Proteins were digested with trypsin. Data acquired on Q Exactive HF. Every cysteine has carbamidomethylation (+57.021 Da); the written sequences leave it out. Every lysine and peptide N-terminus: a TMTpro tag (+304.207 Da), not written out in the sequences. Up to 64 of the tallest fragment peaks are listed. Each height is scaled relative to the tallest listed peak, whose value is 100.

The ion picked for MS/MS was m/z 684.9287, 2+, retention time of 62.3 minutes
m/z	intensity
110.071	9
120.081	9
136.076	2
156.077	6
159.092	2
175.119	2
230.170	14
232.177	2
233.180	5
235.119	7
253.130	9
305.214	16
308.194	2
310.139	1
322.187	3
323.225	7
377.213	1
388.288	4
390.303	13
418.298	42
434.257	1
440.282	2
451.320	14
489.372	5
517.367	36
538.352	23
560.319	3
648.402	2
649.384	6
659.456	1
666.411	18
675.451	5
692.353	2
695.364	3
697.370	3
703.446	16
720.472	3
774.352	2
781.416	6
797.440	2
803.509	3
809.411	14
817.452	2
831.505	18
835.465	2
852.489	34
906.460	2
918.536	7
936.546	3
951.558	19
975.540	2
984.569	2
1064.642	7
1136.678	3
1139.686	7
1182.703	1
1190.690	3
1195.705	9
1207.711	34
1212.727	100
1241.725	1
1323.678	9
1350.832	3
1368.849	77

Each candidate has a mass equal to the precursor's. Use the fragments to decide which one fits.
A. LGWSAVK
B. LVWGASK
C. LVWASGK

B. The matched b and y ions number 4 for A, 10 for B and 8 for C.

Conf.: 0.95
Peak identities:
159.092 immonium W
305.214 intact tag
390.303 a1
418.298 b1
451.320 y1
489.372 a2
517.367 b2
538.352 y2
648.402 y4-H2O
649.384 y4-NH3
666.411 y4
675.451 a3
703.446 b3
803.509 a5
831.505 b5
835.465 y5-NH3
852.489 y5
918.536 b6
951.558 y6
1368.849 prec